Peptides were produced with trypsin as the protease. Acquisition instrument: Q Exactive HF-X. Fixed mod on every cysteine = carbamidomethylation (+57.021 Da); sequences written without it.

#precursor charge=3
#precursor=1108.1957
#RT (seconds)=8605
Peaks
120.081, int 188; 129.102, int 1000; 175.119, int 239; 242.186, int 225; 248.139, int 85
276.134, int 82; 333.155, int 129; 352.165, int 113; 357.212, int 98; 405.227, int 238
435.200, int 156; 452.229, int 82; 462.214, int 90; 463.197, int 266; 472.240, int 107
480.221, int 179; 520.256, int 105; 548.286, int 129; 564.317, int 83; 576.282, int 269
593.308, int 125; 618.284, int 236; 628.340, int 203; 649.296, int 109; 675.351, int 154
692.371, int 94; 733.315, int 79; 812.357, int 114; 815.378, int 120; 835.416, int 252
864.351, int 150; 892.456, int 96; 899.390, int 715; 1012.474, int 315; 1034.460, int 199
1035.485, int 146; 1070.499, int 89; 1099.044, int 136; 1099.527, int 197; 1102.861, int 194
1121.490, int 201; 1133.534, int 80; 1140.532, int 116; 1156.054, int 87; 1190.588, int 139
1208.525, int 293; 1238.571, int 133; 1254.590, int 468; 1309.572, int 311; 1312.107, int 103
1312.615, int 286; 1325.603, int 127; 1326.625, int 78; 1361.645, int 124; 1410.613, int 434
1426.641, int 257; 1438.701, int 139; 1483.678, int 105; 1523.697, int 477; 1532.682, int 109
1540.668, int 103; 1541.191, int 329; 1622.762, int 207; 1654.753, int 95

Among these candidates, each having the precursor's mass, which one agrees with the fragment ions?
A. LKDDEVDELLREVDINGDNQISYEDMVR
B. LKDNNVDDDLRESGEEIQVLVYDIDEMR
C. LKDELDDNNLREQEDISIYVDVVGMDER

Pick A, LKDDEVDELLREVDINGDNQISYEDMVR. Ion matches (b and y): 22 for A, 7 for B and 7 for C.

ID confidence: 99%
Assigned peaks:
ion	m/z
y7	899.390
y10	1254.590
y26^2	1541.191
y8	1012.474
y22^2 M+1	1312.615
y12	1426.641
b14^2	835.416
y1	175.119
y3	405.227
b2	242.186
b12-17	1438.701
y23^2	1361.645
b7	815.378
y9	1140.532
y6	812.357
y5	649.296
y26-17^2	1532.682
b4	472.240
y25^2	1483.678
y4	520.256
y22^2	1312.107
y13	1540.668
b3	357.212
y27^3	1070.499
b20^2	1156.054
y19^2	1133.534
Apparently also in the isolation window: QFGFLVLTTSSGIMDNEEAR/2 at m/z 1108.04, with b2 276.134, b3 333.155, b4 480.221, b5 593.308, y5 618.284, b6 692.371, y7 864.351, y9 1034.460, y10 1121.490, y11 1208.525, y12 1309.572, y13 1410.613, y14 1523.697, y15 1622.762